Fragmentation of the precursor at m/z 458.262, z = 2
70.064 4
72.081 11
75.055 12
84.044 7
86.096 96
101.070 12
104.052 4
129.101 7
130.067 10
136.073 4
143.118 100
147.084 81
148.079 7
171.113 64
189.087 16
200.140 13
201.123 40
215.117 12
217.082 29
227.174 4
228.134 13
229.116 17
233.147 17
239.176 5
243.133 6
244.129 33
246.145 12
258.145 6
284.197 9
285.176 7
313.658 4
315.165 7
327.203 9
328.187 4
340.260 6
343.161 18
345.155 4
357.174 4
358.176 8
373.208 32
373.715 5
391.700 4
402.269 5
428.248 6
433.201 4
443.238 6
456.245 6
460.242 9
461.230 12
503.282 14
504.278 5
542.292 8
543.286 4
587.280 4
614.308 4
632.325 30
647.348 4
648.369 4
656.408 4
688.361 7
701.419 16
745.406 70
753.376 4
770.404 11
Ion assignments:
y4 503.282
y5 632.325
y6 745.406
y6++ 373.208
b2 171.113
b3 284.197
y1-H2O 129.101
y2-H2O 258.145
y5-H2O 614.308
a2 143.118
int. NL-CO 200.140
int. II 227.174
int. NL 228.134
int. IE 243.133
int. IEN 357.174
Imm-E-H2O 84.044
Imm-L/I 86.096
Candidate: GIIENLEK [75%]
Neutral mass: 914.509 Da

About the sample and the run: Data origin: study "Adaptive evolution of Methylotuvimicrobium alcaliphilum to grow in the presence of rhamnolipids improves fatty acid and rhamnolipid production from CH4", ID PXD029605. Species sampled: Methylotuvimicrobium alcaliphilum 20Z. Enzyme: trypsin. Analysis was carried out on 6550 iFunnel Q-TOF LC/MS.